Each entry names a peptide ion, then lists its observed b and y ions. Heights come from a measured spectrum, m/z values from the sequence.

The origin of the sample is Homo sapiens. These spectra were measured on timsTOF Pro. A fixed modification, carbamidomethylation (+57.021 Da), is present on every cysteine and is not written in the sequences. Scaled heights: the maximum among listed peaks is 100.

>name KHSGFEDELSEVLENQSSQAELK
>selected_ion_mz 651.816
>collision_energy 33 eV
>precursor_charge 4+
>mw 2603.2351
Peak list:
260.197 ... 69.6 "y2"
389.239 ... 48.8 "y3"
401.180 ... 67.2 "b7++"
460.277 ... 76.0 "y4"
522.243 ... 89.6 "b9++"
557.283 ... 34.4 "b5"
565.759 ... 8.0 "b10++"
567.275 ... 77.6 "y10++"
588.335 ... 86.4 "y5"
630.281 ... 100.0 "b11++"
673.352 ... 22.4 "y12++"
675.367 ... 67.2 "y6"
679.815 ... 84.8 "b12++"
736.357 ... 87.2 "b13++"
762.399 ... 82.4 "y7"
800.878 ... 86.4 "b14++"
801.353 ... 57.6 "b7"
890.458 ... 72.8 "y8"
930.395 ... 30.4 "b8"
1004.501 ... 48.0 "y9"
1043.479 ... 35.2 "b9"
1133.543 ... 36.0 "y10"
1229.572 ... 36.8 "b22++"
1259.554 ... 25.6 "b11"
//

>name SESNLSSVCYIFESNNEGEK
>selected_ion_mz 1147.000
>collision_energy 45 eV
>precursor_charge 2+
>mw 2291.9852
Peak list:
618.273 ... 70.0 "b6"
690.305 ... 35.0 "y6"
777.337 ... 52.5 "y7"
804.373 ... 20.0 "b8"
906.380 ... 100.0 "y8"
964.404 ... 54.2 "b9"
1053.448 ... 75.8 "y9"
1166.532 ... 47.5 "y10"
1240.551 ... 97.5 "b11"
1489.626 ... 39.2 "y12"
//

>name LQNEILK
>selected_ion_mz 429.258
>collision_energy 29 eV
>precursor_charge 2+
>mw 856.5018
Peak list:
242.150 ... 44.3 "b2"
260.197 ... 68.3 "y2"
373.281 ... 80.0 "y3"
485.235 ... 63.5 "b4"
502.324 ... 36.5 "y4"
598.320 ... 41.3 "b5"
616.366 ... 52.6 "y5"
744.425 ... 100.0 "y6"
//

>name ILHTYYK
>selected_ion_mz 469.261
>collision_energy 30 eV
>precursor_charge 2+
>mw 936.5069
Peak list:
227.175 ... 58.5 "b2"
310.176 ... 45.9 "y2"
465.282 ... 58.5 "b4"
473.239 ... 56.0 "y3"
574.287 ... 100.0 "y4"
628.345 ... 62.3 "b5"
711.346 ... 54.7 "y5"
824.430 ... 27.7 "y6"
//

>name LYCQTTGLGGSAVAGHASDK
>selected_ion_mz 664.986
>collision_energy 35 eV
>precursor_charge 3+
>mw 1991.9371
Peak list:
420.209 ... 74.5 "y4"
528.757 ... 57.2 "y12++"
557.268 ... 58.6 "y5"
565.244 ... 67.6 "b4"
614.289 ... 92.4 "y6"
664.334 ... 80.0 "y15++"
685.326 ... 89.0 "y7"
714.857 ... 74.5 "y16++"
784.395 ... 51.0 "y8"
824.361 ... 76.6 "b7"
855.432 ... 57.2 "y9"
858.902 ... 67.6 "y18++"
940.434 ... 100.0 "y19++"
942.464 ... 93.1 "y10"
999.485 ... 55.2 "y11"
1056.507 ... 49.7 "y12"
1138.520 ... 31.0 "b11"
1169.591 ... 6.2 "y13"
1226.612 ... 63.4 "y14"
1327.660 ... 12.4 "y15"
//

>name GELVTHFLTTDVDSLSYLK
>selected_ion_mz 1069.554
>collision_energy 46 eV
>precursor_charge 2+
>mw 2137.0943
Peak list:
300.155 ... 61.3 "b3"
423.260 ... 6.6 "y3"
500.271 ... 100.0 "b5"
784.399 ... 69.3 "b7"
897.483 ... 38.7 "b8"
924.504 ... 48.9 "y8"
1140.578 ... 38.7 "y10"
1214.605 ... 46.7 "b11"
//

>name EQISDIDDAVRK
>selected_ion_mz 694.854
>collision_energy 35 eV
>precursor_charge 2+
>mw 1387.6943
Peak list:
303.214 ... 47.1 "y2"
402.282 ... 39.7 "y3"
473.319 ... 86.8 "y4"
588.346 ... 68.4 "y5"
686.336 ... 100.0 "b6"
703.373 ... 44.8 "y6"
816.457 ... 72.1 "y7"
931.484 ... 37.5 "y8"
1018.516 ... 55.9 "y9"
1131.600 ... 54.4 "y10"
//